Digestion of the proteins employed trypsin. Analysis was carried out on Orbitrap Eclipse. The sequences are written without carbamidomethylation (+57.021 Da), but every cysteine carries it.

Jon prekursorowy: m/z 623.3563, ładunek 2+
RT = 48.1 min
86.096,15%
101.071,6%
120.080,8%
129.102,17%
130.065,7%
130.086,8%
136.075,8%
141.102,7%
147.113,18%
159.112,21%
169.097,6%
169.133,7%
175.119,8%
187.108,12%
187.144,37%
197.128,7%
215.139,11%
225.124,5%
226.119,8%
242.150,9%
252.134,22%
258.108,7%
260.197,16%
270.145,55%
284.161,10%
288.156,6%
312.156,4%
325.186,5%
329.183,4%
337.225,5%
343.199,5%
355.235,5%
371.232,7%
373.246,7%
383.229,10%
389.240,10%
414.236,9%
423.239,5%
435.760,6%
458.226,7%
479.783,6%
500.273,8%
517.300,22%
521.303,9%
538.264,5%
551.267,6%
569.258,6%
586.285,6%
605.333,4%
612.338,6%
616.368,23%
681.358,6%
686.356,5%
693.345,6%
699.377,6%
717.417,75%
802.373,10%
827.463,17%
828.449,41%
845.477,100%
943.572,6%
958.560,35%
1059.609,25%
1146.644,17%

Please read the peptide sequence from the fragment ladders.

Precursor neutral mass is 1244.698 Da (m/z 623.3563, charge state 2+).

y ladder, read from the C-terminal end, beginning with water plus a proton (19.018):
y1 147.113: +128.095 = K
y2 260.197: +113.084 = L/I
y3 389.240: +129.043 = E
y4 517.300: +128.060 = Q
y5 616.368: +99.068 = V
y6 717.417: +101.049 = T
y7 845.477: +128.060 = Q
y8 958.560: +113.083 = L/I
y9 1059.609: +101.049 = T
y10 1146.644: +87.035 = S
From the final y ion to the full peptide (MH+): 99.06 = V

b ions, from the N-terminus, starting at a proton (1.007):
b2 187.108: +186.101 = perhaps S + V (order unknown)
b3 288.156: +101.048 = T

So the match is VSTIQTVQELK, and its mass works out to 1244.698 Da. The ladders do not distinguish L from I.

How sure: 99%
Identified fragments: {"147.113": "y1", "260.197": "y2", "389.240": "y3", "517.300": "y4", "616.368": "y5", "717.417": "y6", "845.477": "y7", "423.239": "y7²⁺", "958.560": "y8", "479.783": "y8²⁺", "1059.609": "y9", "1146.644": "y10", "187.108": "b2", "288.156": "b3", "129.102": "y1-H2O", "130.086": "y1-NH3", "371.232": "y3-H2O", "500.273": "y4-NH3", "827.463": "y7-H2O", "828.449": "y7-NH3", "414.236": "y7-H2O²⁺", "521.303": "y9-H2O²⁺", "169.097": "b2-H2O", "270.145": "b3-H2O", "383.229": "b4-H2O", "612.338": "b6-H2O", "159.112": "a2", "187.144": "int TI-CO", "197.128": "int TI-H2O", "215.139": "int TI", "242.150": "int IQ", "258.108": "int QE", "325.186": "int TIQ-H2O", "329.183": "int QTV", "343.199": "int TIQ", "458.226": "int TVQE", "86.096": "imm L/I", "101.071": "imm Q"}